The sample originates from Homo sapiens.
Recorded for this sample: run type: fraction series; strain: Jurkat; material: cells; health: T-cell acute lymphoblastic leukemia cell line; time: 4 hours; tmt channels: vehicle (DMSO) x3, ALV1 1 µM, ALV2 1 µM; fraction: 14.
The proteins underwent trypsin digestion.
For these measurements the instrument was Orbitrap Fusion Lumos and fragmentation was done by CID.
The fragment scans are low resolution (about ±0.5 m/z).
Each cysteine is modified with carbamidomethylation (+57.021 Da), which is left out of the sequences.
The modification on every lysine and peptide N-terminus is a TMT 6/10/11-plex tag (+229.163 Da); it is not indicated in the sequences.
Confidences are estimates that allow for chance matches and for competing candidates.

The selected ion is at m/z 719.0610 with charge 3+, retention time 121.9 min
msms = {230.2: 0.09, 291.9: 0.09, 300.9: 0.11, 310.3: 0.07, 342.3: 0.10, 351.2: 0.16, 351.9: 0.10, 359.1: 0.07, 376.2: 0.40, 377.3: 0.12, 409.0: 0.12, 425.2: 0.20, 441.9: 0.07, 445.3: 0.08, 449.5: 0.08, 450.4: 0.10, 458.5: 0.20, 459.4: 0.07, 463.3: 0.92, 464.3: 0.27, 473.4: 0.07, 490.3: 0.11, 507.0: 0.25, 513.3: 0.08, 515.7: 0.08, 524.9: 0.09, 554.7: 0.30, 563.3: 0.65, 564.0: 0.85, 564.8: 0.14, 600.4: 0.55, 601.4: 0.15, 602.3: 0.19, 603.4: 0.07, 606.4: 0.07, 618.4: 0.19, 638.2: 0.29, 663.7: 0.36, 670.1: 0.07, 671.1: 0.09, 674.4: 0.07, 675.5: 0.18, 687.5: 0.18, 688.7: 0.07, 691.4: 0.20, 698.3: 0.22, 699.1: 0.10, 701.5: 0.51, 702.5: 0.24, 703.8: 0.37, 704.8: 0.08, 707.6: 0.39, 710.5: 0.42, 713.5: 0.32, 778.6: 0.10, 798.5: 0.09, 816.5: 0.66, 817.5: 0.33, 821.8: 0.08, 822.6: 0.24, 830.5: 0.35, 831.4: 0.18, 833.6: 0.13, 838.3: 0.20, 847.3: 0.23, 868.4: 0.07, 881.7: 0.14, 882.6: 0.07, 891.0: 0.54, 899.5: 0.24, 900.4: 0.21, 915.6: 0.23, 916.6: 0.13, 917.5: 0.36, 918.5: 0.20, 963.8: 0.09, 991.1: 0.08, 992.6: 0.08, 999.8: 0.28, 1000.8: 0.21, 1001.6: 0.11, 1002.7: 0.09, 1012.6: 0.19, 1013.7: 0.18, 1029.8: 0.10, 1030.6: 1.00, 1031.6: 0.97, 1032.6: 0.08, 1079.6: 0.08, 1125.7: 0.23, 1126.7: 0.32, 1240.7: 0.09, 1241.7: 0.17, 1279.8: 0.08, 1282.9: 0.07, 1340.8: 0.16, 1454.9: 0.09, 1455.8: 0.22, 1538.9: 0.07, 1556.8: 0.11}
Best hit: ET[Formyl]NLDSLPLVDTHSK
Estimated confidence: likely
Lower-ranked matches: none found
Measured neutral mass: 2154.161 Da
Peaks accounted for: 463.3 y2 +SK; 600.4 y3 +H; 300.9 y3(2+); 701.5 y4 +T; 351.2 y4(2+); 816.5 y5 +D; 409.0 y5(2+); 915.6 y6 +V; 458.5 y6(2+); 1125.7 y8 +PL; 563.3 y8(2+); 663.7 y10(2+) +SL; 602.3 b3 +ET[Formyl]N; 830.5 b5 +LD; 917.5 b6 +S; 1030.6 b7 +L; 515.7 b7(2+); 1240.7 b9 +PL; 1454.9 b11 +VD; 778.6 b12(2+) +T; 847.3 b13(2+) +H; 798.5 y5-H2O; 1012.6 b7-H2O; 507.0 b7-H2O(2+); 1538.9 b12-NH3; 881.7 b14-H2O(2+); 687.5 a4; 376.2 y1 or y8(3+); 464.3 y2 13C; 601.4 y3 13C; 603.4 b3 13C; 702.5 y4 13C; 817.5 y5 13C; 831.4 b5 13C; 916.6 y6 13C; 918.5 b6 13C